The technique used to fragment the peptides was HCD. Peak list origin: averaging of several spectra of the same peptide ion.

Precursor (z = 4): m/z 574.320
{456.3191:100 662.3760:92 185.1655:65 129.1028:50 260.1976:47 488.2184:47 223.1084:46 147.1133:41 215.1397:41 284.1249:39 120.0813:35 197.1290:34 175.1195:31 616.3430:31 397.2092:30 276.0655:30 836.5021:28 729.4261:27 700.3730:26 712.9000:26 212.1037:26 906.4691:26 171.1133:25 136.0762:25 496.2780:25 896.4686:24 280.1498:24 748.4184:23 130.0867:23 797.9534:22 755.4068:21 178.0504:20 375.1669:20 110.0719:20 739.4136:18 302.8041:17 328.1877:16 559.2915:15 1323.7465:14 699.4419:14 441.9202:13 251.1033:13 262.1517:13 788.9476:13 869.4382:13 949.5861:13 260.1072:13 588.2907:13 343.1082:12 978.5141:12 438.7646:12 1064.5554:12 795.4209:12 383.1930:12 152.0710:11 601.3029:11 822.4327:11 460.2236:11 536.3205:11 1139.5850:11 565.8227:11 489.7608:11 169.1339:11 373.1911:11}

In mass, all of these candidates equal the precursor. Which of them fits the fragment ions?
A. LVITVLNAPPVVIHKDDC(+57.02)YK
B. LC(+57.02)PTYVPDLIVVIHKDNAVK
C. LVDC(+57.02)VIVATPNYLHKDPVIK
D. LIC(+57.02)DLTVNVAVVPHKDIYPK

Chosen: C (LVDC(+57.02)VIVATPNYLHKDPVIK).

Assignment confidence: 99%
Assignments: 147.1133 = y_1 +K, 260.1976 = y_2 +I, 456.3191 = y_4 +PV, 699.4419 = y_6 +KD, 836.5021 = y_7 +H, 949.5861 = y_8 +L, 1323.7465 = y_11 +PNY, 662.3760 = y_11^2+, 441.9202 = y_11^3+, 712.9000 = y_12^2+ +T, 748.4184 = y_13^2+ +A, 797.9534 = y_14^2+ +V, 328.1877 = b_3 +LVD, 488.2184 = b_4 +C(+57.02), 700.3730 = b_6 +VI, 129.1028 = y_1-18, 130.0867 = y_1-17, 739.4136 = y_13-18^2+, 788.9476 = y_14-18^2+, 185.1655 = a_2, 460.2236 = a_4, 169.1339 = int(PV-28), 171.1133 = int(VA), 197.1290 = int(PV), 212.1037 = int(PN), 260.1072 = int(C(+57.02)V), 276.0655 = int(DC(+57.02)), 373.1911 = int(C(+57.02)VI), 375.1669 = int(PNY), 110.0719 = H immonium, 136.0762 = Y immonium